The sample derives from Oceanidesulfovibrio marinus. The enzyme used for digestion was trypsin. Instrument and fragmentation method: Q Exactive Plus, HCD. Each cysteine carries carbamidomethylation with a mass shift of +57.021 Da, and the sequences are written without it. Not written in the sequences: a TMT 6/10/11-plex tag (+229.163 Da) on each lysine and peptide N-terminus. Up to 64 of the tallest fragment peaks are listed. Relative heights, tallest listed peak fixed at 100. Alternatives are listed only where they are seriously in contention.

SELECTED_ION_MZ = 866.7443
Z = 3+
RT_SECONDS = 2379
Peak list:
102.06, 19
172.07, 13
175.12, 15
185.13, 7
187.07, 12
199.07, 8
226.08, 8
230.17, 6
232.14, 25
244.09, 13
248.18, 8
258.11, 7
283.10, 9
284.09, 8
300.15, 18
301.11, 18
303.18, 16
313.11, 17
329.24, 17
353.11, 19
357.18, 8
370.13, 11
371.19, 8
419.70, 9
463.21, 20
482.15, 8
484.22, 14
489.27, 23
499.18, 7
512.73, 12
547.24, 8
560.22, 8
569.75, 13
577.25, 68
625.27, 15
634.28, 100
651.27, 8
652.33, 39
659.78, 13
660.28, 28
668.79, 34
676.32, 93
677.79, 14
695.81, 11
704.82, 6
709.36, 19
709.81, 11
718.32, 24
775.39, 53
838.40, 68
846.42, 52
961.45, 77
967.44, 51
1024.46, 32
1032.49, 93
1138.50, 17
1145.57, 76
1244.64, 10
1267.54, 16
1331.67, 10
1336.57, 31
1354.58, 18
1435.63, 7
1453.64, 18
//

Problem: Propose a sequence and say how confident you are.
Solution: VCYGEEGNESVIADAVVNCAGR, 99%

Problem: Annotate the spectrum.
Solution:
mz,ion
102.06,imm(E)
172.07,int GN
175.12,y1
185.13,int IA
187.07,int GE
226.08,int NE-18
230.17,tag ion
232.14,y2
244.09,int NE
258.11,int ADA
283.10,int EGN-18
300.15,int IAD
301.11,int EGN
303.18,y3
329.24,b1
357.18,int ADAV
371.19,int IADA
463.21,y4
489.27,b2
560.22,y5-17
577.25,y5
652.33,b3
676.32,y6
709.36,b4
775.39,y7
838.40,b5
846.42,y8
961.45,y9
967.44,b6
1024.46,b7
1032.49,y10
1138.50,b8
1145.57,y11
1244.64,y12
1267.54,b9
1331.67,y13
1336.57,b10-18
1354.58,b10
1435.63,b11-18
1453.64,b11

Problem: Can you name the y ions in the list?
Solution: y1, y2, y3, y4, y5, y6, y7, y8, y9, y10, y11, y12 and y13.